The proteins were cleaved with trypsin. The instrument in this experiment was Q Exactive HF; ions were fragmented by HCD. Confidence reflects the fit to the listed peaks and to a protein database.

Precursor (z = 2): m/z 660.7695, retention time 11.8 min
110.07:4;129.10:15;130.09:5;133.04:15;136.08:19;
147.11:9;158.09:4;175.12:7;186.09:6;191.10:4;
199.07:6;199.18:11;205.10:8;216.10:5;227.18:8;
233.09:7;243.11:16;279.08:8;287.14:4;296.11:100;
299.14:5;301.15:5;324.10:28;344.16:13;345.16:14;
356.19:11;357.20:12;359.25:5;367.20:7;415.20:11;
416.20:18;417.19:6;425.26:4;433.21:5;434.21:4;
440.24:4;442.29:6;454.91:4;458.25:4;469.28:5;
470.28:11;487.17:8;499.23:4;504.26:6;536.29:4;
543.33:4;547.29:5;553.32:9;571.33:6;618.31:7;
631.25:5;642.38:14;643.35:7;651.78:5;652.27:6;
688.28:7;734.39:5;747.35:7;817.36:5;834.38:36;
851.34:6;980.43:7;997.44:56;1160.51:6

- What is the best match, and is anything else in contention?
  C(cam)YYSENHGYK
Posterior probability: 99%

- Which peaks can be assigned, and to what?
  110.07 -> Imm-H, 129.10 -> y1-H2O, 130.09 -> y1-NH3, 133.04 -> a1, 136.08 -> Imm-Y, 147.11 -> y1, 296.11 -> a2, 324.10 -> b2, 367.20 -> y3, 487.17 -> b3, 499.23 -> y8^2, 504.26 -> y4, 618.31 -> y5, 651.78 -> p-H2O^2, 652.27 -> p-NH3^2, 747.35 -> y6, 817.36 -> y7-NH3, 834.38 -> y7, 980.43 -> y8-NH3, 997.44 -> y8, 1160.51 -> y9

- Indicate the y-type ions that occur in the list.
  y1, y3, y4, y5, y6, y7, y8 and y9.